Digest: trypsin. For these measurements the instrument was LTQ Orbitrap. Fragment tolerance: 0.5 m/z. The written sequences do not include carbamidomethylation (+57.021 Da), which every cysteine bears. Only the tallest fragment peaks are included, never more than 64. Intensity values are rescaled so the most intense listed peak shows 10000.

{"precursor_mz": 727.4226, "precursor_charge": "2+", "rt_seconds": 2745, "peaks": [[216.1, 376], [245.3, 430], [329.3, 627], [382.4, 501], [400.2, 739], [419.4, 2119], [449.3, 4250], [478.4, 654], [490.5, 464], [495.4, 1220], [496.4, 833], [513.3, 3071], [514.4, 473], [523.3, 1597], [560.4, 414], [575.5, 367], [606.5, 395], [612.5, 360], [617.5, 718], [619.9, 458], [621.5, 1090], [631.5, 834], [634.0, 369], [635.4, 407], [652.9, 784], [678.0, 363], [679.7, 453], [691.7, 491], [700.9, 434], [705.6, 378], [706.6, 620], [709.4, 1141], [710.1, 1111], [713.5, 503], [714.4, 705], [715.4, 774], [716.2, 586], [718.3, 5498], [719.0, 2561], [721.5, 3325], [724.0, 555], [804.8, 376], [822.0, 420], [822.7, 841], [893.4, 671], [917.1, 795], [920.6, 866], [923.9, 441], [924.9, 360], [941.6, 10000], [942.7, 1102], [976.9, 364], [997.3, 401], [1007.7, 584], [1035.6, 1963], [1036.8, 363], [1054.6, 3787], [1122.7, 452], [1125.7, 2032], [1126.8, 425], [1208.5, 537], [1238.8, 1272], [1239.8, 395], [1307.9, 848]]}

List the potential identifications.
SQLALPIQLASANK
Match probability: 99%

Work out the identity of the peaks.
941.6 -> y9+, 718.3 -> precursor-H2O++, 1054.6 -> y10+, 513.3 -> b5+, 419.4 -> y4+, 1125.7 -> y11+, 1035.6 -> b10+, 1238.8 -> y12+, 495.4 -> b5-H2O+, 942.7 -> y9+ isotope, 1307.9 -> b13+, 400.2 -> b4+, 714.4 -> y7-NH3+, 329.3 -> b3+, 1007.7 -> a10+, 713.5 -> y7-H2O+, 382.4 -> b4-H2O+, 514.4 -> b5+ isotope, 1122.7 -> b11+, 1126.8 -> y11+ isotope, 1239.8 -> y12+ isotope, 216.1 -> b2+

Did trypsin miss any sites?
Missed cleavages: none.